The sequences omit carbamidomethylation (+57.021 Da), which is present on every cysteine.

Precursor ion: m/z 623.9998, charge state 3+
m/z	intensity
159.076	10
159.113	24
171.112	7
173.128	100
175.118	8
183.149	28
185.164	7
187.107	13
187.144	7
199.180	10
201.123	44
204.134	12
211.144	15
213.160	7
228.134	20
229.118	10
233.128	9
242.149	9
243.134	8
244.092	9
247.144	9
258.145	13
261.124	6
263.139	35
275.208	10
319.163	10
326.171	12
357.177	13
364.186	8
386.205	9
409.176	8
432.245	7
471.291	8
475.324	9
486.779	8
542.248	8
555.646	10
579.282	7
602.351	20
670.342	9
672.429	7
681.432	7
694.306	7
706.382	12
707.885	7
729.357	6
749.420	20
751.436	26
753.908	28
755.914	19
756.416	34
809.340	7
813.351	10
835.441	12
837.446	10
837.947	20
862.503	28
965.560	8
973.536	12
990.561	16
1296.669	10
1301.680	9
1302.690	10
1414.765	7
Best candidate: SLYPLDTDTIFESIKK
Confidence in the match: 45%
Lower-ranked matches: SLYPLDTDTIFESLKK (45%)
I/L variants: identical fragment masses.
Assigned peaks for the first candidate:
  173.128 a2
  201.123 b2
  753.908 y13++
  751.436 y6
  835.441 y14++
  326.171 internal PLD
  1296.669 y11
  275.208 y2
  475.324 y4
  965.560 y8
  364.186 b3
  542.248 internal PLDTD

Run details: Proteolysis was carried out with trypsin. Data were collected with HCD fragmentation on Orbitrap Fusion.